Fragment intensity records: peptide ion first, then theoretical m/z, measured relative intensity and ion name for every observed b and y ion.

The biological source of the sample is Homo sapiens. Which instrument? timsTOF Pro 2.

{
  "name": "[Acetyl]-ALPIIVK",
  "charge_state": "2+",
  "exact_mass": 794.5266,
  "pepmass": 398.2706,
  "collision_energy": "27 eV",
  "peaks": [[324.1918, 14.6, "b3"], [359.2653, 29.6, "y3"], [472.3493, 40.5, "y4"], [569.4021, 100.0, "y5"], [682.4861, 47.9, "y6"]]
}

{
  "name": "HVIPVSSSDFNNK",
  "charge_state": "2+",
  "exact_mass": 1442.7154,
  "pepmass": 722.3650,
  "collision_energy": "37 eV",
  "peaks": [[237.1346, 37.2, "b2"], [350.2187, 100.0, "b3"], [375.1987, 26.6, "y3"], [522.2671, 37.6, "y4"], [546.3398, 40.5, "b5"], [633.3719, 33.9, "b6"], [637.2940, 25.9, "y5"], [724.3260, 47.1, "y6"], [811.3581, 69.0, "y7"], [898.3901, 22.3, "y8"], [922.4629, 30.7, "b9"], [997.4585, 31.4, "y9"], [1069.5312, 25.9, "b10"], [1094.5112, 88.3, "y10"], [1207.5953, 32.8, "y11"], [1306.6637, 28.5, "y12"]]
}

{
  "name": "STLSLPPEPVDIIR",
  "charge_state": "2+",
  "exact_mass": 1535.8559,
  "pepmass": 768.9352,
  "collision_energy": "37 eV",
  "peaks": [[389.2031, 76.1, "b4"], [401.2871, 81.3, "y3"], [502.2871, 100.0, "b5"], [712.4352, 89.7, "y6"], [938.5306, 74.2, "y8"], [1035.5834, 82.6, "y9"], [1235.6995, 96.1, "y11"]]
}

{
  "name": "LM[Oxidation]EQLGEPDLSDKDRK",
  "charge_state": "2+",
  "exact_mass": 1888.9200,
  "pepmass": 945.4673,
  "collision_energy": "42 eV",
  "peaks": [[390.1693, 100.0, "b3"], [861.4789, 37.7, "y7"], [1073.5586, 81.7, "y9"], [1202.6012, 47.8, "y10"], [1259.6227, 74.9, "y11"]]
}

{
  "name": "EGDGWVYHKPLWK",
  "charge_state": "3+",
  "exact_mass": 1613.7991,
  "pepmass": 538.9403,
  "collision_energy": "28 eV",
  "peaks": [[333.1921, 23.5, "y2"], [404.7451, 64.3, "y6 2+"], [486.2767, 62.0, "y7 2+"], [535.8109, 100.0, "y8 2+"], [543.3289, 92.5, "y4"], [628.8506, 33.3, "y9 2+"], [657.3613, 79.8, "y10 2+"], [671.4239, 47.4, "y5"], [714.8748, 18.3, "y11 2+"], [734.8541, 60.5, "b12 2+"], [743.3855, 58.2, "y12 2+"], [808.4828, 60.1, "y6"], [971.5461, 43.2, "y7"]]
}

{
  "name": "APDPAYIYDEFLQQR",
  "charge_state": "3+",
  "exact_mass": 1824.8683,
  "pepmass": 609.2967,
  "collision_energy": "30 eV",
  "peaks": [[303.1775, 31.7, "y2"], [346.1979, 100.0, "y5 2+"], [410.7192, 74.8, "y6 2+"], [431.2361, 58.0, "y3"], [452.2140, 32.0, "b5"], [544.3202, 67.6, "y4"], [549.7643, 51.6, "y8 2+"], [615.2773, 47.3, "b6"], [691.3886, 51.6, "y5"], [723.3566, 13.2, "y11 2+"], [728.3614, 47.7, "b7"], [820.4312, 49.1, "y6"], [891.4247, 53.0, "b8"], [935.4581, 65.1, "y7"], [1006.4517, 30.6, "b9"], [1098.5215, 21.7, "y8"], [1135.4943, 17.4, "b10"]]
}

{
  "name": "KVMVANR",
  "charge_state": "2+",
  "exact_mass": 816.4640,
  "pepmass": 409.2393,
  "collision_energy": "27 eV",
  "peaks": [[458.2795, 26.4, "b4"], [459.2674, 54.1, "y4"], [529.3167, 52.3, "b5"], [590.3079, 100.0, "y5"], [689.3763, 48.5, "y6"]]
}

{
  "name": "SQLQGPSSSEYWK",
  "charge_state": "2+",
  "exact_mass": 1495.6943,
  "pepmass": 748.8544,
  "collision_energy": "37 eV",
  "peaks": [[216.0979, 33.6, "b2"], [329.1819, 49.9, "b3"], [333.1921, 30.7, "y2"], [457.2405, 98.9, "b4"], [496.2554, 32.5, "y3"], [514.2620, 68.6, "b5"], [625.2980, 17.3, "y4"], [712.3301, 26.9, "y5"], [785.3788, 41.6, "b8"], [799.3621, 45.9, "y6"], [886.3941, 26.1, "y7"], [983.4469, 100.0, "y8"], [1040.4684, 59.5, "y9"], [1164.5167, 30.9, "b11"], [1168.5270, 27.7, "y10"], [1281.6110, 22.7, "y11"]]
}

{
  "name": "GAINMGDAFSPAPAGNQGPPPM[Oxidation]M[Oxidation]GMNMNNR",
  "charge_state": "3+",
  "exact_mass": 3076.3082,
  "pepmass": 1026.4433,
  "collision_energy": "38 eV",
  "peaks": [[403.2048, 38.0, "y3"], [487.2333, 62.5, "b5"], [648.2882, 92.5, "y5"], [711.2933, 100.0, "y12 2+"], [730.3188, 70.6, "b8"], [739.8040, 72.7, "y13 2+"], [836.3502, 81.8, "y7"], [877.3873, 65.8, "b9"], [889.3655, 31.5, "y16 2+"], [924.8840, 90.4, "y17 2+"], [964.4193, 43.3, "b10"], [973.4104, 92.5, "y18 2+"], [983.3856, 44.4, "y8"], [1057.4553, 96.8, "y20 2+"], [1100.9714, 71.1, "y21 2+"], [1174.5056, 69.0, "y22 2+"]]
}

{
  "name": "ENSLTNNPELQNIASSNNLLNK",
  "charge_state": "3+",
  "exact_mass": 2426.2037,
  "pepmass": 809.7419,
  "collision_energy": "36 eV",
  "peaks": [[244.0928, 100.0, "b2"], [374.2398, 78.8, "y3"], [444.2089, 63.3, "b4"], [487.3239, 92.8, "y4"], [537.3011, 58.9, "y10 2+"], [545.2566, 65.7, "b5"], [601.3668, 61.8, "y5"], [658.3519, 56.1, "y12 2+"], [659.2995, 60.9, "b6"], [715.4097, 47.3, "y6"], [773.3424, 57.5, "b7"], [802.4417, 80.7, "y7"], [827.9416, 66.7, "y15 2+"], [884.9630, 46.9, "y16 2+"], [889.4738, 53.1, "y8"], [941.9845, 19.3, "y17 2+"], [960.5109, 63.3, "y9"], [999.4378, 61.8, "b9"], [1112.5219, 28.5, "b10"], [1187.6378, 59.4, "y11"], [1240.5804, 26.6, "b11"]]
}

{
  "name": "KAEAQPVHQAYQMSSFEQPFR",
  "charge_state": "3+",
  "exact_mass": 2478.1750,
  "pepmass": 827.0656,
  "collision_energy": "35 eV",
  "peaks": [[329.1819, 56.6, "b3"], [419.2401, 58.2, "y3"], [431.2325, 100.0, "b8 2+"], [495.2618, 93.9, "b9 2+"], [528.2776, 69.2, "b5"], [530.7803, 62.7, "b10 2+"], [612.3120, 89.0, "b11 2+"], [676.3413, 50.2, "y5"], [724.3988, 32.3, "b7"], [745.8403, 33.5, "y12 2+"], [823.4097, 24.3, "y6"], [861.4577, 57.4, "b8"], [997.4738, 52.1, "y8"], [1030.9784, 30.4, "b18 2+"], [1079.5048, 91.3, "b19 2+"], [1128.5143, 19.4, "y9"], [1140.5288, 42.2, "y19 2+"]]
}